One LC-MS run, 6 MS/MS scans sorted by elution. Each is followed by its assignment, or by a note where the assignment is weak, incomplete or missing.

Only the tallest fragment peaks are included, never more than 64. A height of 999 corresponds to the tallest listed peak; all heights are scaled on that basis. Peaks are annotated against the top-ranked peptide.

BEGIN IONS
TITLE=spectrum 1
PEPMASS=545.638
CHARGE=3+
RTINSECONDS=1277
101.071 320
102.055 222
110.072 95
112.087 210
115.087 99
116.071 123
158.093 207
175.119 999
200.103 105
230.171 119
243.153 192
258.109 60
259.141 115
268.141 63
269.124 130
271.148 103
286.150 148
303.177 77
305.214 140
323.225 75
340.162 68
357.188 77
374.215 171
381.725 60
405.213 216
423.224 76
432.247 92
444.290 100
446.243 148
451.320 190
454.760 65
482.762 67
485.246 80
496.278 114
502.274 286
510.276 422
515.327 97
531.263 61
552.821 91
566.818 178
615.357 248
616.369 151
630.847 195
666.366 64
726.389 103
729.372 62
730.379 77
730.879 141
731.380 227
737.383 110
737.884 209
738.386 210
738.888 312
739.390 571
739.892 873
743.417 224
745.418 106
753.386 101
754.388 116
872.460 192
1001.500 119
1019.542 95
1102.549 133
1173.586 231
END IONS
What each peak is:
101.071 imm(Q)
102.055 imm(E)
112.087 imm(R-NH3)
158.093 y1-NH3
175.119 y1
200.103 QA internal
258.109 EQ internal
286.150 y2-NH3
303.177 y2
305.214 whole tag
357.188 y3-NH3
374.215 y3
381.725 b4++
446.243 b5++
485.246 y4-NH3
502.274 y4
510.276 b6++
515.327 b2-NH3
566.818 b7++
615.357 y5
616.369 b3-NH3
630.847 b8++
666.366 b9++
726.389 y6-NH3
743.417 y6
745.418 b4-NH3
872.460 y7
1001.500 y8
1019.542 b6
1102.549 y9
1173.586 y10
Top hit: [+304.2071]-RATEEQIQAQR picked at isotope +1 - 99%

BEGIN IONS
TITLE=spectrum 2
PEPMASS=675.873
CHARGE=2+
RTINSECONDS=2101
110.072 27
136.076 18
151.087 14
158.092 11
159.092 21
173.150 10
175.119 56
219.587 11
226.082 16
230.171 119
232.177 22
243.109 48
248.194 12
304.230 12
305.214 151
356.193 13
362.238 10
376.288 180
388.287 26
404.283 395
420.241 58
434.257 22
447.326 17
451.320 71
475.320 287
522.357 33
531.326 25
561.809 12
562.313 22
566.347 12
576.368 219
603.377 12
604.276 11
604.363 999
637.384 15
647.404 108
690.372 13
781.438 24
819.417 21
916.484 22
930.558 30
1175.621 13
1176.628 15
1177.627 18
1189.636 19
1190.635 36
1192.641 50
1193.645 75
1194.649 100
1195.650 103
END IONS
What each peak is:
158.092 y1-NH3
175.119 y1
305.214 whole tag
434.257 b1
531.326 y5
562.313 b3
690.372 b4
819.417 b5
916.484 y9
1175.621 b9
1176.628 b9 isotope
1177.627 b9 2nd isotope
Top hit: [+304.2071]-EGAQELGSVR picked at isotope +1 - 70%

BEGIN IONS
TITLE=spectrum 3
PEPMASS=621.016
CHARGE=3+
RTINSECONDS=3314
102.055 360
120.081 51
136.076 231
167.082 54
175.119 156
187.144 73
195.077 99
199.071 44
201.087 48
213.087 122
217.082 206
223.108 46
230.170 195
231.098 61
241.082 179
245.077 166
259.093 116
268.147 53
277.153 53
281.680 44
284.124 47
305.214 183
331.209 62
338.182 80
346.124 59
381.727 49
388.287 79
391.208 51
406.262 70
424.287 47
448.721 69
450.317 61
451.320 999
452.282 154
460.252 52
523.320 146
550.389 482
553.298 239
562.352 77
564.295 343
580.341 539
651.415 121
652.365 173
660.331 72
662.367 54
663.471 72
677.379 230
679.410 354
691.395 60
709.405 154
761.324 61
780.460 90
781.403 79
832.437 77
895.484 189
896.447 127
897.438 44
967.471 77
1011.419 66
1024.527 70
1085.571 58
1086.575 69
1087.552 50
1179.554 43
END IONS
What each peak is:
102.055 imm(E)
305.214 whole tag
406.262 b1
451.320 y1
550.389 y2
553.298 b2
652.365 b3
663.471 y3
781.403 b4
832.437 b5-CH4SO
967.471 b6
1179.554 b8-H2O
Top hit: [+304.2071]-TM[+15.9949]VEDAETIVK[+304.2071] picked at isotope +1 - 99%

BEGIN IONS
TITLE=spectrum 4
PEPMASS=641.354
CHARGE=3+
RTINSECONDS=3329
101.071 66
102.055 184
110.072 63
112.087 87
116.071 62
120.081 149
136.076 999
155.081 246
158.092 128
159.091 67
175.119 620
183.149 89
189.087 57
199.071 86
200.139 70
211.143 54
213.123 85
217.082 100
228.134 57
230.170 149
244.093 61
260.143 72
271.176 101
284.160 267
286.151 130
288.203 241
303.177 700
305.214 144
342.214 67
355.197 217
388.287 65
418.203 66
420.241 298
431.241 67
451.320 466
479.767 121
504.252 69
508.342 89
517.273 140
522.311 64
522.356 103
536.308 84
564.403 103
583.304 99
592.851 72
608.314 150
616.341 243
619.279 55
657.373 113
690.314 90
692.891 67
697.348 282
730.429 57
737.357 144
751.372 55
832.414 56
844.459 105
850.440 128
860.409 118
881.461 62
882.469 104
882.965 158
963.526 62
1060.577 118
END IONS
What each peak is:
101.071 imm(Q)
102.055 imm(E)
112.087 imm(R-NH3)
136.076 imm(Y)
158.092 y1-NH3
175.119 y1
183.149 PL-CO internal
211.143 PL internal
286.151 y2-NH3
303.177 y2
305.214 whole tag
431.241 b5++
479.767 b6++
536.308 b7++
592.851 b8++
608.314 y5
657.373 b9++
692.891 b10++
737.357 y6
850.440 y7
963.526 y8
1060.577 y9
Top hit: [+304.2071]-REEAAPLIEAAYQR picked at isotope +1 - 99%

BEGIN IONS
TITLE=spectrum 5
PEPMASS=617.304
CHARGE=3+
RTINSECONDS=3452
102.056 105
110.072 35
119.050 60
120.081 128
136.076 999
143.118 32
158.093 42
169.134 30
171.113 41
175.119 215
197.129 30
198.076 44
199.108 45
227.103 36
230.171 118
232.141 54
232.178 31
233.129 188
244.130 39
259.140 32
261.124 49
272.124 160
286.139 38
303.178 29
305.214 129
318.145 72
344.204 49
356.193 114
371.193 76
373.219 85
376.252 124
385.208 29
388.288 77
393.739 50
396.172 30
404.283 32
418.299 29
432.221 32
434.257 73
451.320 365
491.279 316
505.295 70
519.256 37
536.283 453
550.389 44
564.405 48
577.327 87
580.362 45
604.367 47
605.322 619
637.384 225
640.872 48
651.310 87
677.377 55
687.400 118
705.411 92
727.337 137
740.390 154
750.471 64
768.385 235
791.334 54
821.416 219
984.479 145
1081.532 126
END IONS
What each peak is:
136.076 imm(Y)
143.118 GI-CO internal
158.093 y1-NH3
171.113 GI internal
175.119 y1
199.108 PT internal
233.129 YP-CO internal
259.140 y2-NH3
261.124 YP internal
286.139 GID internal
305.214 whole tag
318.145 PYG internal
356.193 y3-NH3
373.219 y3
376.252 b1
491.279 b2
519.256 y4-NH3
536.283 y4
577.327 a3
605.322 b3
651.310 y5
740.390 a4
768.385 b4
821.416 y7
984.479 y8
1081.532 y9
Top hit: [+304.2071]-ADNYPYGIDYPTR picked at isotope +1 - 90%

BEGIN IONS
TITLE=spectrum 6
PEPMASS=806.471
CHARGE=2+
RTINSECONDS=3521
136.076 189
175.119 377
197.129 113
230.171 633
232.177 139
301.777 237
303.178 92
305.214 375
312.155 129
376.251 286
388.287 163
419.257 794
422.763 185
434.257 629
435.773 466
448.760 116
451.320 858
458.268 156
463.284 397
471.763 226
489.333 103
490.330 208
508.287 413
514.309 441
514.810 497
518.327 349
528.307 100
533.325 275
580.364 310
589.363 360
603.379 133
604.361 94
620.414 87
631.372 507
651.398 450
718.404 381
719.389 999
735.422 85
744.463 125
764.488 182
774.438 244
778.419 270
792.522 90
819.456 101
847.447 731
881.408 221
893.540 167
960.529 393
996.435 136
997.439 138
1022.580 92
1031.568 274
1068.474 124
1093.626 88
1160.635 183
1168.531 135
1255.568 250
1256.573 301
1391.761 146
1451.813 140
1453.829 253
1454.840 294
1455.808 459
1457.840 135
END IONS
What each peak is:
305.214 whole tag
419.257 b1
451.320 y1
490.330 a2
518.327 b2
580.364 y2
589.363 b3
651.398 y3
718.404 b4
764.488 y4
819.456 a5
847.447 b5
893.540 y5
960.529 b6
1022.580 y6
1031.568 b7
Top hit: [+304.2071]-NVAEEIAEK[+304.2071] picked at isotope +1 - 99%

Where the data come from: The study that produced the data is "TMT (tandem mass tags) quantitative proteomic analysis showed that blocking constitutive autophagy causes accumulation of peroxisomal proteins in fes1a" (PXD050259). The sample was prepared from Arabidopsis thaliana. Conditions of this sample: material: seedlings; medium: MS solid medium. Cleaved with trypsin. Run on Q Exactive HF, fragmented with HCD.